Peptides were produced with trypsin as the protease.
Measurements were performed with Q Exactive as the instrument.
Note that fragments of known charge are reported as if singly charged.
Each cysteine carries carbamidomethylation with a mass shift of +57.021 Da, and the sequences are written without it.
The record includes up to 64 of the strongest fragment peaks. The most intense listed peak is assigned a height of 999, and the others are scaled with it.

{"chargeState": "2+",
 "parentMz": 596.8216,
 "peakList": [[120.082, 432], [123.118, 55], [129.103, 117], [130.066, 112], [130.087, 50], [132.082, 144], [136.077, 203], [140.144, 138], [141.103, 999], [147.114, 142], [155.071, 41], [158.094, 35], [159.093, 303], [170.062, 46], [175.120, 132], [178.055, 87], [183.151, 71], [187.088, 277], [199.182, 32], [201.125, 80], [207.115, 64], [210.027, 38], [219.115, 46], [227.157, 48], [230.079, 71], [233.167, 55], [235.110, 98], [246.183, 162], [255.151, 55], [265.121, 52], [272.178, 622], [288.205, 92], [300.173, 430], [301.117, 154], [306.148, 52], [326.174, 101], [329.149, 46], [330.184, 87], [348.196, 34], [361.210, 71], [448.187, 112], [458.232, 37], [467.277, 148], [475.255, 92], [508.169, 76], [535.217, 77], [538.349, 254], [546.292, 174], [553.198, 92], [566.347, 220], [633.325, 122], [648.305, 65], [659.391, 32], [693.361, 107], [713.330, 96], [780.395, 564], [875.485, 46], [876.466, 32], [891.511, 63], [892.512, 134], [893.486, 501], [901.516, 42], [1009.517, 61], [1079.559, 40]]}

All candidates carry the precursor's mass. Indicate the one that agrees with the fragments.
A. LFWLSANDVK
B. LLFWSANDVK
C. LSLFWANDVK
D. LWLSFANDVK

The answer is D. b and y ion matches: 7 for A, 7 for B, 7 for C and 10 for D.

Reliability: firm, 99%
Peaks accounted for: y_1 (147.11), y_2 (246.18), y_3 (361.21), y_4 (475.26), y_5 (546.29), y_6 (693.36), y_7 (780.40), y_8 (893.49), y_9 (1079.56), b_2 (300.17), y_1-H2O (129.10), y_1-NH3 (130.09), y_4-NH3 (458.23), a_2 (272.18), internal LS (201.13), internal SF-CO (207.12), internal FA (219.12), internal ND (230.08), internal SF (235.11), internal AND (301.12), internal SFA (306.15), internal NDV (329.15), internal LSF-H2O (330.18), internal LSF (348.20), internal FAND (448.19), Imm-F (120.08), Imm-W (159.09)